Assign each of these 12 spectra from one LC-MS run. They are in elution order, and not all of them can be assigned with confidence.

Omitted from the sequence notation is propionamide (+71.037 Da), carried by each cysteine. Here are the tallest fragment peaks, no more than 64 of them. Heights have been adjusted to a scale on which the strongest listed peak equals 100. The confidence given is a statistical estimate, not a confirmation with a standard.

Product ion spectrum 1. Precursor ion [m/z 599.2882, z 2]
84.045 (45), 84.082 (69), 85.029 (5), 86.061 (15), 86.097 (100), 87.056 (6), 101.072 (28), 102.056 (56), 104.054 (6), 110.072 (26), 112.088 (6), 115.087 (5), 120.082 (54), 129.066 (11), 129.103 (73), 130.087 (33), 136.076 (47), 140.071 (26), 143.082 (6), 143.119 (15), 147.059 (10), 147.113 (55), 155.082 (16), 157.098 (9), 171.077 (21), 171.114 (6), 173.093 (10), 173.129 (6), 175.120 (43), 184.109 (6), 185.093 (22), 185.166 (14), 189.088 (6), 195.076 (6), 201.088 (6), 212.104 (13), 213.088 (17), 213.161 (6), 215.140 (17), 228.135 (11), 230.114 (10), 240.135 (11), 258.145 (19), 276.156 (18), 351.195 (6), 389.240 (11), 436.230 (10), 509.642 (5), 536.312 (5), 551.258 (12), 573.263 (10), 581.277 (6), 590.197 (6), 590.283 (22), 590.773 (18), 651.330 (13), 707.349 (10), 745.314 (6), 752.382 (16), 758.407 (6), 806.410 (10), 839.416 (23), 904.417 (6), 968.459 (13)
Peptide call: QTESTS(fo)FLEK (prob. 85%)
Fragment matches:
m/z 147.113: y1+ +K
m/z 276.156: y2+ +E
m/z 389.240: y3+ +L
m/z 536.312: y4+ +F
m/z 651.330: y5+ +S(fo)
m/z 752.382: y6+ +T
m/z 839.416: y7+ +S
m/z 968.459: y8+ +E
m/z 230.114: b2+ +QT
m/z 129.103: y1-H2O+
m/z 130.087: y1-NH3+
m/z 258.145: y2-H2O+
m/z 212.104: b2-H2O+
m/z 213.088: b2-NH3+
m/z 904.417: b8-H2O+
m/z 101.072: a1+
m/z 590.283: parent-H2O++
m/z 590.773: parent-NH3++
m/z 84.045: imm. E-H2O
m/z 84.082: imm. K-NH3
m/z 86.097: imm. L/I
m/z 102.056: imm. E
m/z 120.082: imm. F

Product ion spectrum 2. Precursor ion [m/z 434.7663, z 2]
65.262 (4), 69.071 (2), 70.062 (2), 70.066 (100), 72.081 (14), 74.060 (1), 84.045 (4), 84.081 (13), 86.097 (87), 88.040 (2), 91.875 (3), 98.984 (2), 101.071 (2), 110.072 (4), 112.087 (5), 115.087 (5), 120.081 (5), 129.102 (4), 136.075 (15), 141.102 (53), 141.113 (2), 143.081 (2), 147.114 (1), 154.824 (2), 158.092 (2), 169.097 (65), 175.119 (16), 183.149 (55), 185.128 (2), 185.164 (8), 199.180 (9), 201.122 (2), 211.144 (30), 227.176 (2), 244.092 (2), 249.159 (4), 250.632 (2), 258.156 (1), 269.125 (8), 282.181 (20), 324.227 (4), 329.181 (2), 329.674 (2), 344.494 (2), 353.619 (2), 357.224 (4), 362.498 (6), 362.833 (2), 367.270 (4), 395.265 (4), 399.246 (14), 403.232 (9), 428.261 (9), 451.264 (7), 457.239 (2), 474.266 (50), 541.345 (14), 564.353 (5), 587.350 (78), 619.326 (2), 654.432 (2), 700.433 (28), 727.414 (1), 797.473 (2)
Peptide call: APIIAVT(fo)R (prob. 85%)
Fragment matches:
m/z 175.119: y1+ +R
m/z 403.232: y3+ +VT(fo)
m/z 474.266: y4+ +A
m/z 587.350: y5+ +I
m/z 700.433: y6+ +I
m/z 399.246: y7++ +P
m/z 169.097: b2+ +AP
m/z 282.181: b3+ +I
m/z 395.265: b4+ +I
m/z 158.092: y1-NH3+
m/z 457.239: y4-NH3+
m/z 141.102: a2+
m/z 367.270: a4+
m/z 183.149: int. PI-CO
m/z 185.128: int. IA
m/z 199.180: int. II-CO
m/z 211.144: int. PI
m/z 227.176: int. II
m/z 324.227: int. PII
m/z 70.066: imm. P
m/z 72.081: imm. V
m/z 86.097: imm. L/I
m/z 112.087: imm. R-NH3

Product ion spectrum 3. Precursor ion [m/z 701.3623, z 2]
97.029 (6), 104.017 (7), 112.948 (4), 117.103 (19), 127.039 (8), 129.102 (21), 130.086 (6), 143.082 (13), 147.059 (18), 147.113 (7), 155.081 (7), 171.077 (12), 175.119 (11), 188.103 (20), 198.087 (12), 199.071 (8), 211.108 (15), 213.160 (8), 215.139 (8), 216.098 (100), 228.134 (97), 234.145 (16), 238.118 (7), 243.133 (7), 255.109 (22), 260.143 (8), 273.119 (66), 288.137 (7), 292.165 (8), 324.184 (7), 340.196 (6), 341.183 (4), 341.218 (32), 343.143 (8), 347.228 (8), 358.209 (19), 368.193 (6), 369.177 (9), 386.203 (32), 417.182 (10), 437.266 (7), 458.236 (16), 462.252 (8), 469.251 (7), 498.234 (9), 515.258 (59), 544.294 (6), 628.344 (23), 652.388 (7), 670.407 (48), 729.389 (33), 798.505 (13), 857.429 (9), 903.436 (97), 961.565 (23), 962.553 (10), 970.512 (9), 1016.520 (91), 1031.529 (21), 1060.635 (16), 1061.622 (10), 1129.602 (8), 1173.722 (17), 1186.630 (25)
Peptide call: NTGIICTIGPAS(fo)R (prob. 85%)
Fragment matches:
m/z 175.119: y1+ +R
m/z 458.236: y4+ +PAS(fo)
m/z 515.258: y5+ +G
m/z 628.344: y6+ +I
m/z 729.389: y7+ +T
m/z 903.436: y8+ +C
m/z 1016.520: y9+ +I
m/z 1129.602: y10+ +I
m/z 1186.630: y11+ +G
m/z 216.098: b2+ +NT
m/z 273.119: b3+ +G
m/z 386.203: b4+ +I
m/z 498.234: y5-NH3+
m/z 198.087: b2-H2O+
m/z 199.071: b2-NH3+
m/z 255.109: b3-H2O+
m/z 368.193: b4-H2O+
m/z 369.177: b4-NH3+
m/z 188.103: a2+
m/z 358.209: a4+
m/z 155.081: int. GP
m/z 215.139: int. TI
m/z 260.143: int. IC-CO
m/z 288.137: int. IC

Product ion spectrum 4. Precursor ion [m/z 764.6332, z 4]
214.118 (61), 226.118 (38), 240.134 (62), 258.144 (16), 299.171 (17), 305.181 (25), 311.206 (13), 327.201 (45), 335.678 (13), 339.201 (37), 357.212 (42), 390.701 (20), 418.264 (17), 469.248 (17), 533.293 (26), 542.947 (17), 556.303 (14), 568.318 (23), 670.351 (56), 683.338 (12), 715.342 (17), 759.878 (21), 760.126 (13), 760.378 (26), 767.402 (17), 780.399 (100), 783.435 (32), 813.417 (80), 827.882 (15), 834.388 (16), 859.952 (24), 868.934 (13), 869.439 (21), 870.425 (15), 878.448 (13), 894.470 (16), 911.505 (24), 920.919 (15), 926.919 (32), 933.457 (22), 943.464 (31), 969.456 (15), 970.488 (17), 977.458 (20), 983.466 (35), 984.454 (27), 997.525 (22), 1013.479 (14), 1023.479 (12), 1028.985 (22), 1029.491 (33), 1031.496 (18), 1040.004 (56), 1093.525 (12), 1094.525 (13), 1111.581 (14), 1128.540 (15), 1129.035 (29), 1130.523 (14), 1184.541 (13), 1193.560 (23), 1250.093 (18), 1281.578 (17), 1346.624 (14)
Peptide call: EKVAQLEAQCQEPCKDTVQIHDITGK with an M+2 precursor (prob. 85%)
Fragment matches:
m/z 305.181: y3+ +TGK
m/z 418.264: y4+ +I
m/z 533.293: y5+ +D
m/z 670.351: y6+ +H
m/z 335.678: y6++
m/z 783.435: y7+ +I
m/z 813.417: y14++
m/z 1028.985: y17++ +CQE
m/z 1128.540: y19++ +AQ
m/z 258.144: b2+ +EK
m/z 357.212: b3+ +V
m/z 556.303: b5+ +AQ
m/z 997.525: b9+
m/z 894.470: y8-NH3+
m/z 868.934: y15-H2O++
m/z 933.457: y16-NH3++
m/z 1184.541: y20-NH3++
m/z 240.134: b2-H2O+
m/z 339.201: b3-H2O+
m/z 1013.479: b17-H2O++
m/z 759.878: parent-NH3++++
m/z 299.171: int. VAQ
m/z 715.342: int. PCKDTV
m/z 760.126: parent-NH3++++ M+1
m/z 760.378: parent-NH3++++ M+2
m/z 869.439: y15-H2O++ M+1
m/z 1029.491: y17++ M+1
m/z 1129.035: y19++ M+1

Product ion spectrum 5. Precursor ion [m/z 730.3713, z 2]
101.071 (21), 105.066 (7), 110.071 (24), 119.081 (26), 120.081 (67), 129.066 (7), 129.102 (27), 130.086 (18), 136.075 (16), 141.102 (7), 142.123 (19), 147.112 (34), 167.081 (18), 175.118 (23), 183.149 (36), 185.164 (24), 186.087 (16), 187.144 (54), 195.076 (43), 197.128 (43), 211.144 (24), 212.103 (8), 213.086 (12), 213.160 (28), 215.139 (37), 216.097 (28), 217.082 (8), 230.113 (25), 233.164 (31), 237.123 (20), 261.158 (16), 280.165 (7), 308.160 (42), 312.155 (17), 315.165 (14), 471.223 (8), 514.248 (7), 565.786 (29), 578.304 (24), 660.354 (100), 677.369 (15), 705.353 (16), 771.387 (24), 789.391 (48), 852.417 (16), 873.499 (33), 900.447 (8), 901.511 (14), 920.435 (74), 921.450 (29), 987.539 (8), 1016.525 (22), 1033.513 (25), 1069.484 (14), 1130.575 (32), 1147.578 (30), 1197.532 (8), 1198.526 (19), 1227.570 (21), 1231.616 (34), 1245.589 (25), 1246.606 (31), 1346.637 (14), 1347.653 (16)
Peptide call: ITS(fo)PLMEPSSIEK (prob. 90%)
Fragment matches:
m/z 147.112: y1+ +K
m/z 660.354: y6+
m/z 789.391: y7+ +E
m/z 920.435: y8+ +M
m/z 1033.513: y9+ +L
m/z 1130.575: y10+ +P
m/z 565.786: y10++
m/z 1245.589: y11+ +S(fo)
m/z 1346.637: y12+ +T
m/z 215.139: b2+ +IT
m/z 129.102: y1-H2O+
m/z 130.086: y1-NH3+
m/z 771.387: y7-H2O+
m/z 1227.570: y11-H2O+
m/z 197.128: b2-H2O+
m/z 312.155: b3-H2O+
m/z 187.144: a2+
m/z 471.223: int. PLME
m/z 514.248: int. PSSIE

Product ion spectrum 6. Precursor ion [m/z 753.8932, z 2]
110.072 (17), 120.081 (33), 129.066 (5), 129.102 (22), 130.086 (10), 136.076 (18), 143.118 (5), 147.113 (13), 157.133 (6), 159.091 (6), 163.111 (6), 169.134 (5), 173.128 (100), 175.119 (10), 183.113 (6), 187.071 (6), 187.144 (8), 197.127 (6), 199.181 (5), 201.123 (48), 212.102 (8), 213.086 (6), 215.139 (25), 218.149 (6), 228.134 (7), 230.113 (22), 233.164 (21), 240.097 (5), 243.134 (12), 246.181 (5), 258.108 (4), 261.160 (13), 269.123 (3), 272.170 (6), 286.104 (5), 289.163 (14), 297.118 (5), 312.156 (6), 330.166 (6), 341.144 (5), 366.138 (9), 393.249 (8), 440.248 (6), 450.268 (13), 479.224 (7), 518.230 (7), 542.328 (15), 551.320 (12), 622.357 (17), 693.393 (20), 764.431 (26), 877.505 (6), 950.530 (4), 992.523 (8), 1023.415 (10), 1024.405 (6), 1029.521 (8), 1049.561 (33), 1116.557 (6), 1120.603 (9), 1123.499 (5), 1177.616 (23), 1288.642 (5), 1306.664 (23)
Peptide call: TVEGAGS(fo)IAAATGFVK (prob. 90%)
Fragment matches:
m/z 147.113: y1+ +K
m/z 246.181: y2+ +V
m/z 393.249: y3+ +F
m/z 450.268: y4+ +G
m/z 551.320: y5+ +T
m/z 622.357: y6+ +A
m/z 693.393: y7+ +A
m/z 764.431: y8+ +A
m/z 877.505: y9+ +I
m/z 1049.561: y11+ +GS(fo)
m/z 1120.603: y12+ +A
m/z 1177.616: y13+ +G
m/z 1306.664: y14+ +E
m/z 201.123: b2+ +TV
m/z 330.166: b3+ +E
m/z 129.102: y1-H2O+
m/z 130.086: y1-NH3+
m/z 1288.642: y14-H2O+
m/z 183.113: b2-H2O+
m/z 312.156: b3-H2O+
m/z 173.128: a2+
m/z 129.066: int. GA
m/z 187.071: int. EG
m/z 212.102: int. ATG-H2O
m/z 230.113: int. ATG
m/z 240.097: int. EGA-H2O
m/z 258.108: int. EGA
m/z 120.081: imm. F

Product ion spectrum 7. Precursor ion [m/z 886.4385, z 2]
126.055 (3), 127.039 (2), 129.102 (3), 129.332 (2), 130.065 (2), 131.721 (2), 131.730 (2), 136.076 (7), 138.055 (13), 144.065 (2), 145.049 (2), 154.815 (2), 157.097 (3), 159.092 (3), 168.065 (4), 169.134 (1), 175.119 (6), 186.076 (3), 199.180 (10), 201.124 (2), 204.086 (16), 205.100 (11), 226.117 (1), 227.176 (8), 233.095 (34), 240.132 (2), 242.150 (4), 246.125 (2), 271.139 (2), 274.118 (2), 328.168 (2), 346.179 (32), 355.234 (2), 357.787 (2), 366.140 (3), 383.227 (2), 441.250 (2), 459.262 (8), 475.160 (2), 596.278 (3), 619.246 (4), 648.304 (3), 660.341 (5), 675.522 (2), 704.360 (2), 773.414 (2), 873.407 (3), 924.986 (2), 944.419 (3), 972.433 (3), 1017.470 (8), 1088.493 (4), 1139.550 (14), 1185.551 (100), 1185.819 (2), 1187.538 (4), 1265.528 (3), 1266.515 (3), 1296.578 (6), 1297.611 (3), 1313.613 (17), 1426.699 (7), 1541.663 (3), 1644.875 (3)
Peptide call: TMLLQPAGSLGSYS(fo)YR (prob. 45%) / TMLLQPAGSLGS(fo)YSYR (prob. 40%)
Fragment matches (top candidate):
m/z 175.119: y1+ +R
m/z 873.407: y7+
m/z 1017.470: y9+ +GS
m/z 1088.493: y10+ +A
m/z 1185.551: y11+ +P
m/z 1313.613: y12+ +Q
m/z 1426.699: y13+ +L
m/z 233.095: b2+ +TM
m/z 346.179: b3+ +L
m/z 459.262: b4+ +L
m/z 1296.578: y12-NH3+
m/z 648.304: y12-H2O++
m/z 328.168: b3-H2O+
m/z 441.250: b4-H2O+
m/z 205.100: a2+
m/z 199.180: int. LL-CO
m/z 201.124: int. SL
m/z 226.117: int. QP
m/z 227.176: int. LL
m/z 242.150: int. LQ
m/z 355.234: int. LLQ
m/z 136.076: imm. Y

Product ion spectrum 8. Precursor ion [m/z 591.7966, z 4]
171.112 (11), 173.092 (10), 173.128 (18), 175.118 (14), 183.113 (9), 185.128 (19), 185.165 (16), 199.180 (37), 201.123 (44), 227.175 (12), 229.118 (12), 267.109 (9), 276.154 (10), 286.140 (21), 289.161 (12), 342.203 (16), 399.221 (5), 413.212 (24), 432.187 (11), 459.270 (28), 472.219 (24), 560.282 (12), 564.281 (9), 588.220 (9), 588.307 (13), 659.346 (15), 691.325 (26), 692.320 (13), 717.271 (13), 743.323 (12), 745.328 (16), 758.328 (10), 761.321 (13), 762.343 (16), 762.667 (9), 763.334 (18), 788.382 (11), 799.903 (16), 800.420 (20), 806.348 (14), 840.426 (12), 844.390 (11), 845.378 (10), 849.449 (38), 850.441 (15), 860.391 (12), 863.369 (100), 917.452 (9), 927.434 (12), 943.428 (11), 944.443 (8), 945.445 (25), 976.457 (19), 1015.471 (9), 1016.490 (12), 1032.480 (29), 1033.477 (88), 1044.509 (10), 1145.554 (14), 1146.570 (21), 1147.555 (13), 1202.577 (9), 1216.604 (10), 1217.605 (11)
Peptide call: ALCDRDVTVTAIGIGDMFHEK with an M+2 precursor (prob. 99%)
Fragment matches:
m/z 276.154: y2+ +EK
m/z 413.212: y3+ +H
m/z 560.282: y4+ +F
m/z 691.325: y5+ +M
m/z 806.348: y6+ +D
m/z 863.369: y7+ +G
m/z 432.187: y7++
m/z 976.457: y8+ +I
m/z 1033.477: y9+ +G
m/z 1146.570: y10+ +I
m/z 1217.605: y11+ +A
m/z 185.128: b2+ +AL
m/z 745.328: b6+
m/z 844.390: b7+ +V
m/z 945.445: b8+ +T
m/z 1044.509: b9+ +V
m/z 1145.554: b10+ +T
m/z 1216.604: b11+ +A
m/z 1015.471: y9-H2O+
m/z 800.420: y15-H2O++
m/z 927.434: b8-H2O+
m/z 564.281: b10-H2O++
m/z 917.452: a8+
m/z 171.112: int. IG
m/z 173.092: int. TA
m/z 173.128: int. VT-CO
m/z 183.113: int. VT-H2O
m/z 201.123: int. VT
m/z 267.109: int. HE
m/z 286.140: int. IGD

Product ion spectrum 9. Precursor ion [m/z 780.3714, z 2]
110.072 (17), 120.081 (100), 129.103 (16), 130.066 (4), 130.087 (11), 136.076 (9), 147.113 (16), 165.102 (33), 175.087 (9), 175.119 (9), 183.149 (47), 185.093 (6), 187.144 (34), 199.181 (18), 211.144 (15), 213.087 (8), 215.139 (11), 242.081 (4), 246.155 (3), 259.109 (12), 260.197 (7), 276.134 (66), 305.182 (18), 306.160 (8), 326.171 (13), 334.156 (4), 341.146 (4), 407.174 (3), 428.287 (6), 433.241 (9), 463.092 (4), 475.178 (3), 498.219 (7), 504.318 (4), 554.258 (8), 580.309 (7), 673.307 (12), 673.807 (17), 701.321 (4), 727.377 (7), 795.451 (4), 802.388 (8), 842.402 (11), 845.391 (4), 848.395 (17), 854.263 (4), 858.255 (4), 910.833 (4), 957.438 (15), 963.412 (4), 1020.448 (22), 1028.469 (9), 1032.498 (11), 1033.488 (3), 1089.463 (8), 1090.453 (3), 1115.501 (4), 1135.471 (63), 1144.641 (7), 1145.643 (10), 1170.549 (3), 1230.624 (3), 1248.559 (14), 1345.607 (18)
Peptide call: TIPIDGDFFS(fo)YTR (prob. 60%) / TIPIDGDFFSYT(fo)R (prob. 25%)
Fragment matches (top candidate):
m/z 175.119: y1+ +R
m/z 554.258: y4+ +S(fo)YT
m/z 701.321: y5+ +F
m/z 848.395: y6+ +F
m/z 1020.448: y8+ +GD
m/z 1135.471: y9+ +D
m/z 1248.559: y10+ +I
m/z 1345.607: y11+ +P
m/z 673.307: y11++
m/z 215.139: b2+ +TI
m/z 187.144: a2+
m/z 326.171: int. PID
m/z 498.219: int. PIDGD
m/z 120.081: imm. F
m/z 136.076: imm. Y
m/z 673.807: y11++ M+1

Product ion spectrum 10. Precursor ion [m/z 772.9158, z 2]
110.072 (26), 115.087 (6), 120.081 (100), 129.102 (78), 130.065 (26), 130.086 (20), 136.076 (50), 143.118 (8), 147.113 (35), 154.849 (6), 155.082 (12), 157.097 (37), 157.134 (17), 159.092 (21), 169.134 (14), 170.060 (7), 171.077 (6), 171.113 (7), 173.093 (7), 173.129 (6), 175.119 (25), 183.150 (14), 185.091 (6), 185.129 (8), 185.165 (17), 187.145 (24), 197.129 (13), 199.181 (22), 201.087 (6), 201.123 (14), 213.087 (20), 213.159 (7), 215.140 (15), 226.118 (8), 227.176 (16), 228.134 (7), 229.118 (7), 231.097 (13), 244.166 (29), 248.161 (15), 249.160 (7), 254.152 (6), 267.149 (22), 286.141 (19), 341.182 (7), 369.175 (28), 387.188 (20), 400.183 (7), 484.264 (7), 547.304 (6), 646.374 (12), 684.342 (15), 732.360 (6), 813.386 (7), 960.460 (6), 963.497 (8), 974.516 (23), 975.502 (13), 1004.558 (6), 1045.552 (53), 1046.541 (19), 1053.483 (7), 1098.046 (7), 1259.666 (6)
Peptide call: GVETIANDVVS(fo)LATK (prob. 85%)
Fragment matches:
m/z 147.113: y1+ +K
m/z 248.161: y2+ +T
m/z 547.304: y5+ +S(fo)LA
m/z 646.374: y6+ +V
m/z 974.516: y9+ +NDV
m/z 1045.552: y10+ +A
m/z 1259.666: y12+ +TI
m/z 157.097: b2+ +GV
m/z 286.141: b3+ +E
m/z 387.188: b4+ +T
m/z 130.086: y1-NH3+
m/z 369.175: b4-H2O+
m/z 129.102: a2+
m/z 400.183: int. ANDV

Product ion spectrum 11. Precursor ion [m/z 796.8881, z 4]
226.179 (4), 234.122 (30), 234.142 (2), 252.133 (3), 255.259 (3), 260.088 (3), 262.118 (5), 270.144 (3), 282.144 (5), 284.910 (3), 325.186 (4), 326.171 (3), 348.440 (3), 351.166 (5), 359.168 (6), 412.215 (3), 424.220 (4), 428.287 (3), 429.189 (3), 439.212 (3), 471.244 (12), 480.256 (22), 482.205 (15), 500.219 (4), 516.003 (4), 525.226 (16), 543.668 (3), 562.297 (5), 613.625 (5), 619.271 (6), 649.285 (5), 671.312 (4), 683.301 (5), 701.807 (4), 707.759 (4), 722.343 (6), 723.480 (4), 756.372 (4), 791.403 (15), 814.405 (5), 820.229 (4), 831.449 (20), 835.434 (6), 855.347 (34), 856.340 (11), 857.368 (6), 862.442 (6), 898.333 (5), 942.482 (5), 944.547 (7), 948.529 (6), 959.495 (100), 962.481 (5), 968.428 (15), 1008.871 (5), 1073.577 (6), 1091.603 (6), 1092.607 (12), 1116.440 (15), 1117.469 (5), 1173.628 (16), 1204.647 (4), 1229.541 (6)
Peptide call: NFPPSQDASGDLYTTSSQLTLPATQCLAGK with an M+2 precursor (prob. 85%)
Fragment matches:
m/z 562.297: y5+
m/z 791.403: y7+ +TQ
m/z 862.442: y8+ +A
m/z 959.495: y9+ +P
m/z 480.256: y9++
m/z 1173.628: y11+ +TL
m/z 262.118: b2+ +NF
m/z 359.168: b3+ +P
m/z 671.312: b6+ +PSQ
m/z 857.368: b8+ +DA
m/z 1116.440: b11+ +SGD
m/z 1229.541: b12+ +L
m/z 942.482: y9-NH3+
m/z 471.244: y9-H2O++
m/z 234.122: a2+
m/z 252.133: int. PAT-H2O
m/z 260.088: int. SGD
m/z 270.144: int. PAT
m/z 282.144: int. PPS
m/z 525.226: int. PPSQD

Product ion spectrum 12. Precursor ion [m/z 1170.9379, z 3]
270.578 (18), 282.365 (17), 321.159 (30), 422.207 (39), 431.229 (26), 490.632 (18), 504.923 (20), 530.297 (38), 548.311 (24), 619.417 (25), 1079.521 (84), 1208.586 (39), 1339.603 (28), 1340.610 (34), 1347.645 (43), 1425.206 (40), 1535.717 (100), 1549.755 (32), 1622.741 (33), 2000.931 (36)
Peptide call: AYLTVLGVPEKPQISGFSSPVMEGDLMQLTCK with an M+1 precursor (prob. 85%)
Fragment matches:
m/z 321.159: y2+ +CK
m/z 422.207: y3+ +T
m/z 1079.521: y9+
m/z 1208.586: y10+ +E
m/z 1339.603: y11+ +M
m/z 1535.717: y13+ +PV
m/z 1622.741: y14+ +S
m/z 2000.931: y18+
m/z 1425.206: y26++
m/z 548.311: b5+
m/z 431.229: b4-H2O+
m/z 530.297: b5-H2O+
m/z 1340.610: y11+ M+1

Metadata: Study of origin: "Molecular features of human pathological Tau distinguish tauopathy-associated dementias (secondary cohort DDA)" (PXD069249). Sample organism: Homo sapiens. Pathological Tau was isolated from post-mortem brain tissue of people with different tauopathies to find disease-specific molecular features. This subset compares progressive supranuclear palsy, corticobasal degeneration and Pick's disease in one brain region (Brodmann area 39). Recorded for this sample: material: brain tissue, Brodmann area 39; extract: sarkosyl-insoluble fraction; clinical group: progressive supranuclear palsy. Enzyme used for proteolysis: trypsin. Fragmentation was carried out by HCD, with Q Exactive HF as the instrument.